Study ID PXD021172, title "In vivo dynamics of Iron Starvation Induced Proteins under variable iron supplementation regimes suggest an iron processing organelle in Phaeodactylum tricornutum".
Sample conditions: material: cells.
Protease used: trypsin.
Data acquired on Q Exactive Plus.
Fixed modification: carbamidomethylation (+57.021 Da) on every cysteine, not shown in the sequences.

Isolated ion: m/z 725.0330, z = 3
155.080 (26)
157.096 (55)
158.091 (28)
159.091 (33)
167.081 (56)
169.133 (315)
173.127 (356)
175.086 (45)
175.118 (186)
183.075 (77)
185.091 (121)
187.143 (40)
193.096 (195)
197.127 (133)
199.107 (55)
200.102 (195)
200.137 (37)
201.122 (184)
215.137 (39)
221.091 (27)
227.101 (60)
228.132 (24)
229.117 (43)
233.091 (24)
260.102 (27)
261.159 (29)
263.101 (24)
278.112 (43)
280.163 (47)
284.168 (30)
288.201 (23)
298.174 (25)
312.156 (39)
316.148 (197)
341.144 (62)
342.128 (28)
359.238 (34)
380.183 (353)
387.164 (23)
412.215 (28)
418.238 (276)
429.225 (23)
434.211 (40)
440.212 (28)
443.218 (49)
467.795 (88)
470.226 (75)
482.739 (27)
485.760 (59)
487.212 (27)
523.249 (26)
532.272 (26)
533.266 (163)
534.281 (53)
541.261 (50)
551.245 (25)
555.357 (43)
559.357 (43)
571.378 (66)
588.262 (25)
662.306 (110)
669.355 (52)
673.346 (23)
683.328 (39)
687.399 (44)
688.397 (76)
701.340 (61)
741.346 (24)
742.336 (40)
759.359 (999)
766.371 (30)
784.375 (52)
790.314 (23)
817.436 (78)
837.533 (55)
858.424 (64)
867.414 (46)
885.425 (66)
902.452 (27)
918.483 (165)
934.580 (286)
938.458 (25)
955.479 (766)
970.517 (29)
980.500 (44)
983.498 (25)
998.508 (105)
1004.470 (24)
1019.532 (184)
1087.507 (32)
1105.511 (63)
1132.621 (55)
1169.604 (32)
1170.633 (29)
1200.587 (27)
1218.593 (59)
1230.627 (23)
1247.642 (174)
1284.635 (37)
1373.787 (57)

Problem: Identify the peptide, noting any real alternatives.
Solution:
#1 GYPSIGDAKDTIPVPEDGSVR: 0.99

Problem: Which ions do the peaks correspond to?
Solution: 175.118 -> y1; 418.238 -> y4; 533.266 -> y5; 662.306 -> y6; 759.359 -> y7; 380.183 -> y7²⁺; 858.424 -> y8; 955.479 -> y9; 1169.604 -> y11; 1284.635 -> y12; 221.091 -> b2; 1004.470 -> b10; 1105.511 -> b11; 1218.593 -> b12; 158.091 -> y1-NH3; 741.346 -> y7-H2O; 742.336 -> y7-NH3; 938.458 -> y9-NH3; 387.164 -> b4-H2O; 1087.507 -> b11-H2O; 1200.587 -> b12-H2O; 193.096 -> a2; 157.096 -> PS-CO internal; 167.081 -> PS-H2O internal; 169.133 -> PV-CO internal; 185.091 -> PS internal; 187.143 -> TI-CO internal; 197.127 -> PV internal; 199.107 -> PE-CO internal; 200.137 -> AK internal; 215.137 -> TI internal; 227.101 -> PE internal; 280.163 -> PSI-H2O internal; 298.174 -> PSI internal; 342.128 -> PED internal; 541.261 -> PSIGDA internal
Likely co-fragmented peptide: TVDLTTEETVALR/2 at m/z 724.38, with 201.122 -> b2; 288.201 -> y2; 316.148 -> b3; 359.238 -> y3; 559.357 -> y5; 688.397 -> y6; 817.436 -> y7; 918.483 -> y8; 1019.532 -> y9; 1132.621 -> y10; 1247.642 -> y11